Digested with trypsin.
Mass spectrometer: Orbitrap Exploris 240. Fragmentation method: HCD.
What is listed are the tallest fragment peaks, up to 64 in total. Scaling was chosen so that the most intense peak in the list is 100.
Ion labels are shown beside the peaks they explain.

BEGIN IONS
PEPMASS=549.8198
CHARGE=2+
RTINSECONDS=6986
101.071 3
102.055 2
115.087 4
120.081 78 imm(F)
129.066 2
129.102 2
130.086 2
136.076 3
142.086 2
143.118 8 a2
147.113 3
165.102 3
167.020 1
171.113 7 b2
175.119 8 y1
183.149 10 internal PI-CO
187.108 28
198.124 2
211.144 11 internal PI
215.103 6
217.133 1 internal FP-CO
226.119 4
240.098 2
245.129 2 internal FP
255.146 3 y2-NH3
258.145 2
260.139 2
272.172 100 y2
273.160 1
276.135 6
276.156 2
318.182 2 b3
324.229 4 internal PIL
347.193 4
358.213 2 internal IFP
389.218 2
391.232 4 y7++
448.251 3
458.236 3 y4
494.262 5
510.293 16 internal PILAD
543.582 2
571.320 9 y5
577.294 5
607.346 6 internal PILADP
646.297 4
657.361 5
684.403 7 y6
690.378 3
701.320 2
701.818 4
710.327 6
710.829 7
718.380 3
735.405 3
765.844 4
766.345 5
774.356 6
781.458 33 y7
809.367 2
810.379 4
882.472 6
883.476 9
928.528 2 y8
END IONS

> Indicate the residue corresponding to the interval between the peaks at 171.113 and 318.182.
Gap: 147.069 | Match: phenylalanine (F) | Residue mass: 147.068

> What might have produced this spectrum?
GIFPILADPR
ID confidence: 99%